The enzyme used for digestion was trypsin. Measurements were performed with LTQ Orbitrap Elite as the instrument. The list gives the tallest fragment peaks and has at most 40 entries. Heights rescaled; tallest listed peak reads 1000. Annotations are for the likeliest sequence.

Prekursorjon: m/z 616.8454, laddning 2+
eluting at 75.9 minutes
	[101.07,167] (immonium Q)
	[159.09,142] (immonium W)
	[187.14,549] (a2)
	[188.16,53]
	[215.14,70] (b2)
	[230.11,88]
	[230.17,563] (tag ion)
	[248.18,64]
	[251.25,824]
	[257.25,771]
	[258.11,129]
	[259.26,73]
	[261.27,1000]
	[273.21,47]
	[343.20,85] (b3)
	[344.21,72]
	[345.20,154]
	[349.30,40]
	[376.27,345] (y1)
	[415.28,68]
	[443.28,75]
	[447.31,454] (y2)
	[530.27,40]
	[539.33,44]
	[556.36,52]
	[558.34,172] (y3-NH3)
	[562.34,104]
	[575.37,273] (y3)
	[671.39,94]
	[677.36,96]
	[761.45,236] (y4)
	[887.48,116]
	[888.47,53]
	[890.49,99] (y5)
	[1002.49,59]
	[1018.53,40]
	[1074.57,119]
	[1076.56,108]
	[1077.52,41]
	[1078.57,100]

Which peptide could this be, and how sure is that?
TIQEWQAK(+229.16) (prob. 0.99)

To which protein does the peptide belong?
Myosin heavy chain 6/7 (MGAL_10B051510, A0A8B6GIC2), residues 1454 to 1461; the same sequence is also encoded elsewhere (other genes: 2).

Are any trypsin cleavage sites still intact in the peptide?
No missed sites.

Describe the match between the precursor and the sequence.
The error is -0.1 ppm, given a calculated m/z of 616.8455.